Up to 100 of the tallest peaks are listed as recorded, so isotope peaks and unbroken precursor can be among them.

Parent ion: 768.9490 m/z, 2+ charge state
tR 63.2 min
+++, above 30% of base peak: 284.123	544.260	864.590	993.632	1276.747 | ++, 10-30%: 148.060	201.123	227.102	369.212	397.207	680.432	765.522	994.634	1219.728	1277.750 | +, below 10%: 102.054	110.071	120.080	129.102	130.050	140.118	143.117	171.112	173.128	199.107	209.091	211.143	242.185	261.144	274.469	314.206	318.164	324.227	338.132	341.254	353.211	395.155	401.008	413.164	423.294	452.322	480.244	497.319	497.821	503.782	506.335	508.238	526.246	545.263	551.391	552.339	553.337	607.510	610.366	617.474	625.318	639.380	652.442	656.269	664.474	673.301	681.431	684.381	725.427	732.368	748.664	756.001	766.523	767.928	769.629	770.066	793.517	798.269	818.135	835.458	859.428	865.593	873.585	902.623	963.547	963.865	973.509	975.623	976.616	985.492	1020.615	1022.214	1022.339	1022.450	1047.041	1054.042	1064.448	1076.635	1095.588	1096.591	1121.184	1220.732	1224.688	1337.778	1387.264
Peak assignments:
m/z 148.060: y1
m/z 261.144: y2
m/z 318.164: y3
m/z 544.260: y5
m/z 673.301: y6
m/z 1095.588: y10
m/z 201.123: b2
m/z 314.206: b3
m/z 652.442: b6
m/z 765.522: b7
m/z 864.590: b8
m/z 993.632: b9
m/z 497.319: b9 2+
m/z 1219.728: b11
m/z 610.366: b11 2+
m/z 1276.747: b12
m/z 130.050: y1-H2O
m/z 526.246: y5-H2O
m/z 975.623: b9-H2O
m/z 173.128: a2
m/z 143.117: internal GI-CO
m/z 171.112: internal GI
m/z 199.107: internal EP-CO
m/z 209.091: internal EP-H2O
m/z 211.143: internal PL
m/z 227.102: internal EP
m/z 242.185: internal IK
m/z 284.123: internal PEG
m/z 324.227: internal PLL
m/z 341.254: internal VIK
m/z 397.207: internal PEGI
m/z 413.164: internal EPEG
m/z 423.294: internal PLLV
m/z 452.322: internal IKPL
m/z 552.339: internal PLLVE
m/z 102.054: immonium E
m/z 545.263: y5 13C
m/z 553.337: internal PLLVE 13C
m/z 766.523: b7 13C
m/z 865.593: b8 13C
m/z 994.634: b9 13C
m/z 1096.591: y10 13C
m/z 1220.732: b11 13C
m/z 1277.750: b12 13C
Sequence: TVIKPLLVEPEGIE
Confidence in the match: almost certain
Mods: none | Molecular formula: C71H121N15O22 | Calculated mass: 1535.8811 Da | Error: +1.6 ppm | Bond coverage: 10 of 13 | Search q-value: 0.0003 | Species: Bos taurus | Neutral mass: 1535.883 Da | Stretches of unproven order: T1-V2, P5-L6, P10-E11

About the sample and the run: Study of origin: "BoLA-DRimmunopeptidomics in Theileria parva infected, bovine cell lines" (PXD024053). The sample originates from Bos taurus. Was there a digestion step? No, the peptides were measured without protease treatment.